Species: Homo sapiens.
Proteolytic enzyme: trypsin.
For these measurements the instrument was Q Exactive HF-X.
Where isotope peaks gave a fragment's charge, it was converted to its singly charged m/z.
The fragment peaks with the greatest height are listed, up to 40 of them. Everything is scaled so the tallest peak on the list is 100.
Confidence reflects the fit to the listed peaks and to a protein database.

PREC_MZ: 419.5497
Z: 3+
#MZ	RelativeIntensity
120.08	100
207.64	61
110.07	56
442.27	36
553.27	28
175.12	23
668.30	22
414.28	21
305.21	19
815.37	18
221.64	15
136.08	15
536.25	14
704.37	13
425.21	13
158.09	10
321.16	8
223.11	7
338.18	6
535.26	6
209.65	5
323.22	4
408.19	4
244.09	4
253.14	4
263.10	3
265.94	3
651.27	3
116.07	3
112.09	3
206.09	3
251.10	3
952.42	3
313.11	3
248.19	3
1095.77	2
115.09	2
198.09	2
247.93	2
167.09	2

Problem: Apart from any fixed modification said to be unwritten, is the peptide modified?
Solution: Yes, this peptide carries a TMTpro tag on the N-terminus.

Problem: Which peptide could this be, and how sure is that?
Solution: (tmtpro)-HFDQSYR
Certainty: firm, 99%

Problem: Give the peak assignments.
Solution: 175.12 y1, 338.18 y2, 425.21 y3, 553.27 y4, 668.30 y5, 815.37 y6, 408.19 y6^2+, 442.27 b1, 221.64 b1^2+, 704.37 b3, 158.09 y1-NH3, 321.16 y2-NH3, 535.26 y4-H2O, 536.25 y4-NH3, 651.27 y5-NH3, 414.28 a1, 223.11 internal SY-CO, 244.09 internal DQ, 251.10 internal SY, 263.10 internal FD, 110.07 immonium H, 112.09 immonium R-NH3, 120.08 immonium F, 136.08 immonium Y, 305.21 tag ion

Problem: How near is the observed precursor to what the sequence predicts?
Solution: The theoretical m/z is 419.5496, which gives an error of +0.2 ppm.

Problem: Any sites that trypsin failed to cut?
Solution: No missed cleavages.

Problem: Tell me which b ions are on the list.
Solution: b1 and b3.

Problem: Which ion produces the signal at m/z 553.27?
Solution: What appears at m/z 553.27 is y4, namely the last 4 residues (QSYR), charge 1+.